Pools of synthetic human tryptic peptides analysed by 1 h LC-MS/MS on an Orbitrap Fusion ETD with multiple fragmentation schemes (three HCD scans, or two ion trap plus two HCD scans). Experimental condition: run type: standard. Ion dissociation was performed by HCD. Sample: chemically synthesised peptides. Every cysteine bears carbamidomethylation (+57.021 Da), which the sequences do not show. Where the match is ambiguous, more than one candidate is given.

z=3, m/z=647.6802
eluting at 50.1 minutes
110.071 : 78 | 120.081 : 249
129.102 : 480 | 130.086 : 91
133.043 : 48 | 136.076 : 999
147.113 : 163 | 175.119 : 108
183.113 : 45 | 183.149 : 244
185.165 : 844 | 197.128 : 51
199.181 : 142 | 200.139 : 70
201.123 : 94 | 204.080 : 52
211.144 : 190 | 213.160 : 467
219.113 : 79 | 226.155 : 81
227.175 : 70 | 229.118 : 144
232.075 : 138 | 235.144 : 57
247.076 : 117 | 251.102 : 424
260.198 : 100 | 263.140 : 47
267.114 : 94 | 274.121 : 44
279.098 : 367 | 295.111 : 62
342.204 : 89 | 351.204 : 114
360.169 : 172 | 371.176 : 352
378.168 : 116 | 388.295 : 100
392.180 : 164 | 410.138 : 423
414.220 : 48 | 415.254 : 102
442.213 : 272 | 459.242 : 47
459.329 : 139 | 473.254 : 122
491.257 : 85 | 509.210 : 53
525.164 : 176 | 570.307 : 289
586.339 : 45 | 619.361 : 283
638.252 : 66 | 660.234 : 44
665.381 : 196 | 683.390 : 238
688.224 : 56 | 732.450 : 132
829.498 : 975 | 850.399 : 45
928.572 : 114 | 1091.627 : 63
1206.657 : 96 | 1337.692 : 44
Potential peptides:
1. VLIDYMDYVPLCAKLK (99%)
Mods: only the fixed ones | Chemical formula: C90H145N19O24S2 | Theoretical neutral mass: 1940.0151 Da | Error: +1.9 ppm | Matched intensity: 88% | Bonds covered: 12 of 15 | Precursor neutral mass: 1940.019 Da | Order taken from the database: V1-L2, I3-Y5
Ions assigned:
y1	147.113
y2	260.198
y3	388.295
y4	459.329
y5	619.361
y6	732.450
y7	829.498
y7²⁺	415.254
y8	928.572
y9	1091.627
y10	1206.657
y11	1337.692
b2	213.160
b7	850.399
y1-H2O	129.102
y1-NH3	130.086
a2	185.165
int. PL-CO	183.149
int. VP	197.128
int. LI-CO	199.181
int. AK	200.139
int. ID-CO	201.123
int. CA-CO	204.080
int. PL	211.144
int. LI	227.175
int. ID	229.118
int. CA	232.075
int. YV-CO	235.144
int. MD	247.076
int. DY-CO	251.102
int. YV	263.140
int. YM-CO	267.114
int. LC	274.121
int. DY	279.098
int. YM	295.111
int. LID	342.204
int. CAK	360.169
int. PLC	371.176
int. DYV	378.168
int. IDY	392.180
int. DYM	410.138
int. PLCA	442.213
int. LCAK	473.254
int. MDYV	509.210
int. DYMD	525.164
int. PLCAK	570.307
int. PLCAKL	683.390
Imm-C(cam)	133.043
Imm-Y	136.076